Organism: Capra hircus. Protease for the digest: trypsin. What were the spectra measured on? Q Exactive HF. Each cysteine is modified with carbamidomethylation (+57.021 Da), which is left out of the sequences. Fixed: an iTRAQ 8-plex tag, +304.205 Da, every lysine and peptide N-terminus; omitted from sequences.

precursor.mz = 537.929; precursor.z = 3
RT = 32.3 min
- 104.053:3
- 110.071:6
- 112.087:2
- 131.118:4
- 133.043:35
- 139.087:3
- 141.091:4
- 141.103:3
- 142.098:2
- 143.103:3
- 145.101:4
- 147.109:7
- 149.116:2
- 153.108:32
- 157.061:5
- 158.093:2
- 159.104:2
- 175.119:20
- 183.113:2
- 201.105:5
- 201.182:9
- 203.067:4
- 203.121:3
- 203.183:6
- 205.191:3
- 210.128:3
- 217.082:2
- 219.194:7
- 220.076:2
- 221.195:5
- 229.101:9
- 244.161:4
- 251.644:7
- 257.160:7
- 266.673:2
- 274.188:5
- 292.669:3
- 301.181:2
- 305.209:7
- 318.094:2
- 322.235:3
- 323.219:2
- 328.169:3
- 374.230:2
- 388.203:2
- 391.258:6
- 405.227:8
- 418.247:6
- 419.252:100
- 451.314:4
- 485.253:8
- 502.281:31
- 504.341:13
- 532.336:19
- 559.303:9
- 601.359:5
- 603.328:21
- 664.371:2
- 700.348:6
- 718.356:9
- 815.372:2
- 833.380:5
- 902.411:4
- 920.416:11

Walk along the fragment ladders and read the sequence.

The precursor m/z of 537.929 at charge 3+ translates to a neutral mass of 1610.765 Da.

Start at 19.018 (water plus a proton) and follow the y series from the C-terminus:
y1 175.119: +156.101 = R
y2 274.188: +99.069 = V
y3 405.227: +131.039 = M
y4 502.281: +97.054 = P
y5 603.328: +101.047 = T
y6 718.356: +115.028 = D
y7 833.380: +115.024 = D
y8 920.416: +87.036 = S
Delta mass, final y ion to intact peptide (MH+): 691.36 = a gap (residues unknown)

b series, N-terminal residue first, counted from a proton (1.007):
b1 419.252: +418.245 = N with the terminal +304.21
b2 532.336: +113.084 = L/I

The complement of y 920.416 lies 160.03 from b 532.336: C(+57.02)

The matching peptide is NLCSDDTPMVR; 1610.770 Da is its calculated mass. The ladders do not distinguish L from I.

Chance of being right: 0.99
Peak assignments: 104.053 (imm(M)) | 112.087 (imm(R-NH3)) | 133.043 (imm(C(cam))) | 158.093 (y1-NH3) | 175.119 (y1) | 201.105 (int(PM-CO)) | 203.067 (int(SD)) | 217.082 (int(DT)) | 229.101 (int(PM)) | 251.644 (y4++) | 257.160 (y2-NH3) | 274.188 (y2) | 318.094 (int(SDD)) | 328.169 (int(PMV)) | 388.203 (y3-NH3) | 391.258 (a1) | 405.227 (y3) | 419.252 (b1) | 485.253 (y4-NH3) | 502.281 (y4) | 504.341 (a2) | 532.336 (b2) | 603.328 (y5) | 664.371 (a3) | 700.348 (y6-H2O) | 718.356 (y6) | 815.372 (y7-H2O) | 833.380 (y7) | 902.411 (y8-H2O) | 920.416 (y8)